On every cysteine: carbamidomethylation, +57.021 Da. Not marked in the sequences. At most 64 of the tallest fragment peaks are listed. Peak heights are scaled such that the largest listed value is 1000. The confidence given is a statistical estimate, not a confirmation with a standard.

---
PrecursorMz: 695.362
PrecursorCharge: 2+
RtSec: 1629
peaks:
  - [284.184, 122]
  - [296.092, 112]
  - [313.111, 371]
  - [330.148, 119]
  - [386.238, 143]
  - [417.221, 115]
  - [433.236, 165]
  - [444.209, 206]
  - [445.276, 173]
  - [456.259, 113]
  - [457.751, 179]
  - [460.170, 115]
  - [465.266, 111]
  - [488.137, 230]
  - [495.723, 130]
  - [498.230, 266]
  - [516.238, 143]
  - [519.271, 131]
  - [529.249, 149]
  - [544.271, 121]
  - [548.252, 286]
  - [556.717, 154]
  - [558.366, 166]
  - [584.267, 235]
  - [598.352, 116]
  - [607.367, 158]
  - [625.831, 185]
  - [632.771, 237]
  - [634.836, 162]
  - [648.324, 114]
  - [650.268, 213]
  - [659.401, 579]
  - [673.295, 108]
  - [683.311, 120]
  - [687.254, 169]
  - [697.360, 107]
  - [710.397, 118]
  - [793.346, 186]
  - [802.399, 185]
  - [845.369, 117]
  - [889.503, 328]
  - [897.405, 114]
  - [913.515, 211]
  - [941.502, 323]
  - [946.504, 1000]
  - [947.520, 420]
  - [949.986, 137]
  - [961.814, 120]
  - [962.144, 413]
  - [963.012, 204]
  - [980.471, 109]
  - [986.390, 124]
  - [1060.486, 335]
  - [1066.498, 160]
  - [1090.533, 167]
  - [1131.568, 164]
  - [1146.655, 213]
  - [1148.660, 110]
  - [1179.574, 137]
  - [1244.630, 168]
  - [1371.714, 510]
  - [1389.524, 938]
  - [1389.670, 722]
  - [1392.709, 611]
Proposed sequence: NESIGTETVNVVK
Probability correct: 0.50
Peak labels:
mz,ion
313.111,b3-18
444.209,b4
558.366,y5
584.267,b6-18
659.401,y6
889.503,y8
946.504,y9
1146.655,y11

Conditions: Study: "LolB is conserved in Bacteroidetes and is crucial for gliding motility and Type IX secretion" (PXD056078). The origin of the sample is Flavobacterium johnsoniae. Digestion: trypsin. Data were collected on timsTOF Pro.